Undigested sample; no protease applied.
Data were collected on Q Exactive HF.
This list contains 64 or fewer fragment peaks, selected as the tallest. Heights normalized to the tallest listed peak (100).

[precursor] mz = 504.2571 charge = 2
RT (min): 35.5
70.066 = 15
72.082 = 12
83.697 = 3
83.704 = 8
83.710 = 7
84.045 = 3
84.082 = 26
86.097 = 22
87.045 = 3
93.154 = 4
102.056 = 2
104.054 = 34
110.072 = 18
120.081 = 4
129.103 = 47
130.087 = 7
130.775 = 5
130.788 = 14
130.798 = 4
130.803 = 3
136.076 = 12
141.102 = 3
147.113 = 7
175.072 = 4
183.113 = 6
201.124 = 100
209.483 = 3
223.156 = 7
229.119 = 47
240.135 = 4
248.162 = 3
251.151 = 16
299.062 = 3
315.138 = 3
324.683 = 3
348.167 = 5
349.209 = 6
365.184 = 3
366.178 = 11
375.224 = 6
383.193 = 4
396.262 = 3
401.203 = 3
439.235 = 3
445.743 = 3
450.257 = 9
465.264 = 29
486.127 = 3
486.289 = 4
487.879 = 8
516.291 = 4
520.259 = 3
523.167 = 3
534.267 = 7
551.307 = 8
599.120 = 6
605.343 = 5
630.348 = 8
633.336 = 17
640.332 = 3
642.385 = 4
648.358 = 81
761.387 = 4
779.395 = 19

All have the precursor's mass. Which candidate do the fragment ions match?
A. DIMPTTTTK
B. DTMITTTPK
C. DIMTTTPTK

It is A, DIMPTTTTK. Tally of matched b and y ions: 9 for A, 1 for B and 6 for C.

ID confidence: 0.99
Ions assigned:
y1: 147.113
y2: 248.162
y3: 349.209
y4: 450.257
y5: 551.307
y6: 648.358
y6++: 324.683
y7: 779.395
b2: 229.119
y1-H2O: 129.103
y1-NH3: 130.087
y6-H2O: 630.348
y7-H2O: 761.387
a2: 201.124
internal-PTTT: 401.203
imm. P: 70.066
imm. K-NH3: 84.082
imm. L/I: 86.097
imm. M: 104.054